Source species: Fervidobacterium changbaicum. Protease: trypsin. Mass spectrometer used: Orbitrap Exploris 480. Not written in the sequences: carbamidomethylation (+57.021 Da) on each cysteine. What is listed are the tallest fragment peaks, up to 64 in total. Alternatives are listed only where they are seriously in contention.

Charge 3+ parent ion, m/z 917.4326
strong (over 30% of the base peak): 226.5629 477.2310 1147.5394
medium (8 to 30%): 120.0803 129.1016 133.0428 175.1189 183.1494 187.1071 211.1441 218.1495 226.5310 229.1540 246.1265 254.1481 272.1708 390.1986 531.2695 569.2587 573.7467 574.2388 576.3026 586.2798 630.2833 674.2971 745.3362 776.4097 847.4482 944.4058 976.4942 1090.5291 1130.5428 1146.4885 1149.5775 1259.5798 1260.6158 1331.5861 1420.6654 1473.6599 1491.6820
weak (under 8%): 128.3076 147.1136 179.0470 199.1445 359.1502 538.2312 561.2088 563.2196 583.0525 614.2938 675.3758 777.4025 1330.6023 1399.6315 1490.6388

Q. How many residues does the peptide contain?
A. 26 residues.

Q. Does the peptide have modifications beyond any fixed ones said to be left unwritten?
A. Modifications to report: none.

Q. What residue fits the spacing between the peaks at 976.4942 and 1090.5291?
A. Taking the difference yields 114.0349, in agreement with asparagine (N), residue mass 114.0429.

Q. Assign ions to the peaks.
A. y1 +K = 147.1136; y2 +A = 218.1495; y4 +GD = 390.1986; y5 +S = 477.2310; y6 +V = 576.3026; y7 +V = 675.3758; y8 +T = 776.4097; y9 +A = 847.4482; y10 +E = 976.4942; y11 +N = 1090.5291; y12 +G = 1147.5394; y14 +CI = 1420.6654; y15 +A = 1491.6820; b3 +DKD = 359.1502; b5 +LN = 586.2798; b8 +PTC = 944.4058; b9²⁺ +M = 538.2312; b10 +A = 1146.4885; b10²⁺ = 573.7467; b11 +L = 1259.5798; b11²⁺ = 630.2833; b12 +A = 1330.6023; b13 +C = 1490.6388; y1-H2O = 129.1016; y12-NH3 = 1130.5428; b5-NH3 = 569.2587; int VS = 187.1071; int VV = 199.1445; int PTCMAL = 674.2971; immonium C(cam) = 133.0428

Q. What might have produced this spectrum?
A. DKDLNPTCMALACIGNEATVVSGDAK [confident]

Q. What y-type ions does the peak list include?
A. y1, y2, y4, y5, y6, y7, y8, y9, y10, y11, y12, y14 and y15.

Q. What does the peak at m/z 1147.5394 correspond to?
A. At m/z 1147.5394 the ion is y12, which denotes the last 12 residues (GNEATVVSGDAK), charge 1+.

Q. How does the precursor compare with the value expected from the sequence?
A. +1.4 ppm, based on a calculated m/z of 917.4313.

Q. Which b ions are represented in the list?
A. b3, b5, b8, b9, b10, b11, b12 and b13.